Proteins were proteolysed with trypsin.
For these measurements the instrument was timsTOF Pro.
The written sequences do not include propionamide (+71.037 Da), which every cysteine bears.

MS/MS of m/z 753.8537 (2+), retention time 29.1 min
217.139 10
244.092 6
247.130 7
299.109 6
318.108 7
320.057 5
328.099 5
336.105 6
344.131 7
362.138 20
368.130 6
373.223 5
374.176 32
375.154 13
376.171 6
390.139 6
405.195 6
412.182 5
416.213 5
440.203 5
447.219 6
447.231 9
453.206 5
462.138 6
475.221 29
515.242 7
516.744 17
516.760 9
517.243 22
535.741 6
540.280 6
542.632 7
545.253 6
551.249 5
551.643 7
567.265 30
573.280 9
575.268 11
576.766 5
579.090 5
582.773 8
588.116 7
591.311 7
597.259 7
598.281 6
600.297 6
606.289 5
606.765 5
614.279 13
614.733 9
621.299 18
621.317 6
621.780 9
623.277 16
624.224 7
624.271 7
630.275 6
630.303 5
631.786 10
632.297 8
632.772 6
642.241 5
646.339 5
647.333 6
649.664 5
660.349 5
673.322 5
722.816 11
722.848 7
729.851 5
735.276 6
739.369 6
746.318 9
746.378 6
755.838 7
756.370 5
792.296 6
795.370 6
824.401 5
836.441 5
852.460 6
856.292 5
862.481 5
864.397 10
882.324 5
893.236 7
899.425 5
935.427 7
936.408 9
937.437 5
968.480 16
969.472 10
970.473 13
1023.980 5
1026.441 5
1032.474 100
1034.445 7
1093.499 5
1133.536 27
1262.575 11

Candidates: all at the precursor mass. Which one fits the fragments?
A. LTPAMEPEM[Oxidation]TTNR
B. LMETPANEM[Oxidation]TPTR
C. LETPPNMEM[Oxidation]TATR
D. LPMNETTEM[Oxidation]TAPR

LMETPANEM[Oxidation]TPTR, listed as B.

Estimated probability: 0.95
Peak identities: 217.14 -> a_2; 344.13 -> MET-H2O internal; 362.14 -> MET internal; 373.22 -> y_3; 374.18 -> b_3; 412.18 -> PANE internal; 447.23 -> a_4; 475.22 -> b_4; 516.74 -> y_9++; 567.27 -> y_10++; 621.30 -> y_5; 623.28 -> y_11-NH3++; 631.79 -> y_11++; 864.40 -> y_7; 935.43 -> y_8; 968.48 -> y_9-CH4SO; 1032.47 -> y_9; 1133.54 -> y_10; 1262.58 -> y_11